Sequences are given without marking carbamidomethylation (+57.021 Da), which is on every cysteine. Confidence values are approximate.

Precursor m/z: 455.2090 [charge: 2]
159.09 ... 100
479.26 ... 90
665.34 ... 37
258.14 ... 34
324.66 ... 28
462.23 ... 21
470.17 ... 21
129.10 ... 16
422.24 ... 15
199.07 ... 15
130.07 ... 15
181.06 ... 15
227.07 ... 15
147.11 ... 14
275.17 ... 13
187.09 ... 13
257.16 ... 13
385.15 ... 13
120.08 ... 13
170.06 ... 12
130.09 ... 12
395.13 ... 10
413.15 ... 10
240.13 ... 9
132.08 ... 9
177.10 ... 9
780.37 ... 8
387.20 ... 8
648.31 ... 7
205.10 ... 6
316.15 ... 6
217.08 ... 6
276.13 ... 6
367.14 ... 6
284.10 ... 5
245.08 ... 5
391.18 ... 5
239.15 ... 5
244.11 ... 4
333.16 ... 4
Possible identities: {"EDWGFQK": "high"}
Modified residues: none | Chemical formula: C42H56N10O13 | Calculated mass: 908.4028 Da | Mass error: +0.7 ppm | Matched intensity: 80% | Bond coverage: 6 of 6 | Residues whose order the peaks leave open: none
What each peak is:
120.08 → immonium F
129.10 → y1-H2O
130.09 → y1-NH3
147.11 → y1
159.09 → immonium W
177.10 → internal GF-CO
205.10 → internal GF
217.08 → a2
227.07 → b2-H2O
240.13 → y4^2
244.11 → internal WG
245.08 → b2
257.16 → y2-H2O
258.14 → y2-NH3
275.17 → y2
276.13 → internal FQ
324.66 → y5-NH3^2
333.16 → internal GFQ
391.18 → internal WGF
413.15 → b3-H2O
422.24 → y3
462.23 → y4-NH3
470.17 → b4-H2O
479.26 → y4
648.31 → y5-NH3
665.34 → y5
780.37 → y6

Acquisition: The material is from Homo sapiens. Proteolysis: trypsin. MS/MS fragmentation: HCD.